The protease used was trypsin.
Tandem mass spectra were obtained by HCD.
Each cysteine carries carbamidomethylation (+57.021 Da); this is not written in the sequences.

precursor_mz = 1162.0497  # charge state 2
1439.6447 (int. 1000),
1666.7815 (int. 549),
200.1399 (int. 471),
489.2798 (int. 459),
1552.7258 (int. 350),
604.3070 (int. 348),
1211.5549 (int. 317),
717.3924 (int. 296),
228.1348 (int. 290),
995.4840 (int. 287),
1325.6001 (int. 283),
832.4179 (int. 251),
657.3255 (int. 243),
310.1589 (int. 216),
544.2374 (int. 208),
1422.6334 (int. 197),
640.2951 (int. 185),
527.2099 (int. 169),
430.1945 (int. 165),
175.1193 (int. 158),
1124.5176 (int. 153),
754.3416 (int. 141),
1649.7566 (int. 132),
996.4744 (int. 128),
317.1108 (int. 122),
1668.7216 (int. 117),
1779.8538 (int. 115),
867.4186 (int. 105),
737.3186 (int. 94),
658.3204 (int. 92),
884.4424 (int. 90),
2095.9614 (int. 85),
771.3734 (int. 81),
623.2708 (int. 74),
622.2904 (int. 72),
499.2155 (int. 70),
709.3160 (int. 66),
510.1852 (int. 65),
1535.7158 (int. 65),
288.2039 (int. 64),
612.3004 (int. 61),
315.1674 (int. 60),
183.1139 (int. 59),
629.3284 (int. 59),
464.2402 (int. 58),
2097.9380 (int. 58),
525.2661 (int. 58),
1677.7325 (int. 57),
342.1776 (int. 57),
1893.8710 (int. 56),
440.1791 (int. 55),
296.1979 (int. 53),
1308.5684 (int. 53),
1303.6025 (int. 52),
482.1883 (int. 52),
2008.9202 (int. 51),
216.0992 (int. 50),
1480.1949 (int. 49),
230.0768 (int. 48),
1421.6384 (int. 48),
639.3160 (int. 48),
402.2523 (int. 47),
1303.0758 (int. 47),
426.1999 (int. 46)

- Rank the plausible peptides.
  NISDNLNINNSEYDIDSNIR
Confidence: high

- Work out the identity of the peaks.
  y1 175.1193, a2 200.1399, b2 228.1348, internal DN 230.0768, y2 288.2039, b3 315.1674, internal SDN 317.1108, internal NLN 342.1776, b4 430.1945, y4 489.2798, b5-NH3 527.2099, b5 544.2374, y5 604.3070, a6 629.3284, b6-H2O 639.3160, b6-NH3 640.2951, b6 657.3255, y6 717.3924, b7-NH3 754.3416, y7 832.4179, b8-NH3 867.4186, b8 884.4424, y8 995.4840, y9 1124.5176, y10 1211.5549, y11-NH3 1308.5684, y11 1325.6001, y12-H2O 1421.6384, y12 1439.6447, y13 1552.7258, y14-NH3 1649.7566, y14 1666.7815, y15 1779.8538, y17 2008.9202, y18 2095.9614